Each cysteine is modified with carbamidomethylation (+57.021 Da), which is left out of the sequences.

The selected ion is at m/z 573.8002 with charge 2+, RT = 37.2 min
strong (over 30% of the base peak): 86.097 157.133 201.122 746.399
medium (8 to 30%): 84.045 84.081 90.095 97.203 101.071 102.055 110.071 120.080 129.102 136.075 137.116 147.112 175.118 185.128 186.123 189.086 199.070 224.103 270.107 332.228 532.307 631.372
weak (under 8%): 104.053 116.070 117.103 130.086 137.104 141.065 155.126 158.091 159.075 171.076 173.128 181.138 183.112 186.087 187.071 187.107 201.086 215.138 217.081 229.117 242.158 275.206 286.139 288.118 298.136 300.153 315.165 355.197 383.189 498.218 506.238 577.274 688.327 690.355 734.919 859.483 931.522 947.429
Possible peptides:
#1 ESAIN[+0.9840]VAEGKK (confident)
Mods: deamidation on N5; Monoisotopic mass: 1145.5928 Da; Backbone bonds with an ion: 8 of 10; Source protein: Stomatin-like protein 2, mitochondrial (STOML2, Q9UJZ1); Position in protein: 212-222; Order not shown by the fragments: E1-S2, A7-E8
Fragment matches: y1 = 147.112; y2 = 275.206; y3 = 332.228; y5 = 532.307; y6 = 631.372; y7 = 746.399; y8 = 859.483; b2 = 217.081; b3 = 288.118; y1-H2O = 129.102; y1-NH3 = 130.086; b2-H2O = 199.070; b3-H2O = 270.107; b4-H2O = 383.189; b5-H2O = 498.218; a1 = 102.055; a2 = 189.086; int. SA-H2O = 141.065; int. AI-CO = 157.133; int. SA = 159.075; int. AI = 185.128; int. GK = 186.123; int. EG = 187.071; int. AE = 201.086; int. IN[+0.9840]-CO = 201.122; int. IN[+0.9840] = 229.117; int. N[+0.9840]VA = 286.139; int. AIN[+0.9840] = 300.153; int. EGK = 315.165; imm E-H2O = 84.045; imm K-NH3 = 84.081; imm L/I = 86.097

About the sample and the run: Biological source: Homo sapiens. Enzymatic digestion was performed using trypsin. For these spectra the fragmentation method was HCD.